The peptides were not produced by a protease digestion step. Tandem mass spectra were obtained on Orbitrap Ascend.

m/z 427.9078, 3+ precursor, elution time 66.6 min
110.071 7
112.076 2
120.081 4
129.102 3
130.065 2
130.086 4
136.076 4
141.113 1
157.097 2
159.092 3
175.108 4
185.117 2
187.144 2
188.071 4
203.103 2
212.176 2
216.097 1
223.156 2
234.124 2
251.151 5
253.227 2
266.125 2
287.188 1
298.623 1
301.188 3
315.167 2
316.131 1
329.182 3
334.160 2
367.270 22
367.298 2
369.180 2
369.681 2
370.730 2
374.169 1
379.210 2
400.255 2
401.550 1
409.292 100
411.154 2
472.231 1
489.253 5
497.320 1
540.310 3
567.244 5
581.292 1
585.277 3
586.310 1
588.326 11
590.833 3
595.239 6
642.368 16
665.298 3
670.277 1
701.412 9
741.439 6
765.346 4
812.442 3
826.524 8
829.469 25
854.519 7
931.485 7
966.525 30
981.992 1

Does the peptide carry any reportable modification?
No.

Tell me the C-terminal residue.
W (tryptophan).

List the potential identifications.
TTIHQIVRQW
Confidence: 99%

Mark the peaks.
110.071 is immonium H; 159.092 is immonium W; 175.108 is a2; 203.103 is b2; 316.131 is y2-NH3; 379.210 is IHQ internal; 472.231 is y3-NH3; 489.253 is y3; 497.320 is QIVR internal; 540.310 is y8^2; 588.326 is y4; 590.833 is y9^2; 701.412 is y5; 812.442 is y6-NH3; 829.469 is y6; 966.525 is y7

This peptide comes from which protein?
Multifunctional procollagen lysine hydroxylase and glycosyltransferase LH3 (PLOD3, O60568), residues 174 to 183.